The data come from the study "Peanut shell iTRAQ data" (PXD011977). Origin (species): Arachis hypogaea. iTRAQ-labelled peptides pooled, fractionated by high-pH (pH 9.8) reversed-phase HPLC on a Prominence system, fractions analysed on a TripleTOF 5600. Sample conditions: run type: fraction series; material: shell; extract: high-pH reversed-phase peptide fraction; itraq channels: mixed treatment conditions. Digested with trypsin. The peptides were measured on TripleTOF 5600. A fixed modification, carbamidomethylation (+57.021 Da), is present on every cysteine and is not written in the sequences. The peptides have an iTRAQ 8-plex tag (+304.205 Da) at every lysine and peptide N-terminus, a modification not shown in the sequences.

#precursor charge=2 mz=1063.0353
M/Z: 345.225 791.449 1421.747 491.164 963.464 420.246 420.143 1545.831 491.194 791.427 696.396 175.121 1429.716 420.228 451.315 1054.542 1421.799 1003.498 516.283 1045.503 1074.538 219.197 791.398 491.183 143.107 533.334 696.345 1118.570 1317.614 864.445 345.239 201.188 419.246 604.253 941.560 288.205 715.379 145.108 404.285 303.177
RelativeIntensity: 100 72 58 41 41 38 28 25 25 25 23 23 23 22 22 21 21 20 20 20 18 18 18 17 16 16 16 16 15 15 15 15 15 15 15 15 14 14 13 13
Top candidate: DLYINQAIQMDVAGNR
Estimated probability: 0.90
Chemical formula: C84[13C]7H149N26[15N]O29S
Theoretical neutral mass: 2124.0940 Da
Mass error: -17.9 ppm
Bonds covered: 7 of 15
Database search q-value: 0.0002
Neutral mass: 2124.056 Da
Fragment assignments: b4-H2O (791.449), b1 (420.246), b3 (696.396), y1 (175.121), y13 (1429.716), p-NH3++ (1054.542), y9 (1003.498), y5 (516.283), y10 (1074.538), b2 (533.334), y13++ (715.379)